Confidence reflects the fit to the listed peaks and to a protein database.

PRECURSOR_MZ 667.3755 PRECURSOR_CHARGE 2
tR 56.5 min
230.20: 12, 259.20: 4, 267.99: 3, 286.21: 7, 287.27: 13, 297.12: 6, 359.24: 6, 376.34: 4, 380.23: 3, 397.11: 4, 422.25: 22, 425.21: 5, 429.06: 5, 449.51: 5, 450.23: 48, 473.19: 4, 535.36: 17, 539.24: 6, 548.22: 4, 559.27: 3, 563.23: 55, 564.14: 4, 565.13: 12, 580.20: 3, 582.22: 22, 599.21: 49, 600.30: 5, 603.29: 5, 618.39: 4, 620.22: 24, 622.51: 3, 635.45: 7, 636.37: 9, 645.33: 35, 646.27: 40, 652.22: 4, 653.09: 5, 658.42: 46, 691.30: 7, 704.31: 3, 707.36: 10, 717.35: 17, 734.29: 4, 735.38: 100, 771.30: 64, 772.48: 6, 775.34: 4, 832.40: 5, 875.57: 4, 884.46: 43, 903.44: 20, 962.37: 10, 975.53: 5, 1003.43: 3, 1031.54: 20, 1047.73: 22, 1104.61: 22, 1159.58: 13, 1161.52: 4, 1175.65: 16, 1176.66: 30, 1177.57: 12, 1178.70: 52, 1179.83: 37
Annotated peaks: y5 (599.21) | y7 (771.30) | y8 (884.46) | b1 (287.27) | b2 (450.23) | b3 (563.23) | b5 (735.38) | b6 (832.40) | b7 (903.44) | b8 (1031.54) | b9 (1159.58) | y5-NH3 (582.22) | b4-H2O (646.27) | b5-H2O (717.35) | a1 (259.20) | a2 (422.25) | a3 (535.36) | a4 (636.37) | a5 (707.36) | a7 (875.57) | precursor-H2O 2+ (658.42) | b3 isotope (564.14) | y5 isotope (600.30) | y7 isotope (772.48)
Top candidate: (+229.16)-GYITAPAQQR
How sure: 0.99
PTMs: a TMT 6/10/11-plex tag on the N-terminus | Molecular formula: C56[13C]4H97N16[15N]O17 | Calculated mass: 1332.7353 Da | Precursor error: +0.9 ppm | Cleavages seen: 8 of 9 | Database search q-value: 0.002 | Protein match: Actin-related protein 2/3 complex subunit 3 (PAPYR_854, A0ABQ8UT04) | Residues: 119-128 | Organism: Paratrimastix pyriformis | Cleavage: one end was not made by the enzyme

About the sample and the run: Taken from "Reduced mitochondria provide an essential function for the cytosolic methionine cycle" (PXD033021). Taxon: Paratrimastix pyriformis. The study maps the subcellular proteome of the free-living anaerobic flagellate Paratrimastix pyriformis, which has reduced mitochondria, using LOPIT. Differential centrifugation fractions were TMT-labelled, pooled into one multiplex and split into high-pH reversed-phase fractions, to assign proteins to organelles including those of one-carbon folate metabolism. Conditions of this sample: material: cells; tmt channels: differential centrifugation subcellular fractions (LOPIT). Peptides were produced with trypsin as the protease. These are CID spectra acquired on Orbitrap Fusion. Fragments were measured at unit resolution, so match them within 0.5 m/z.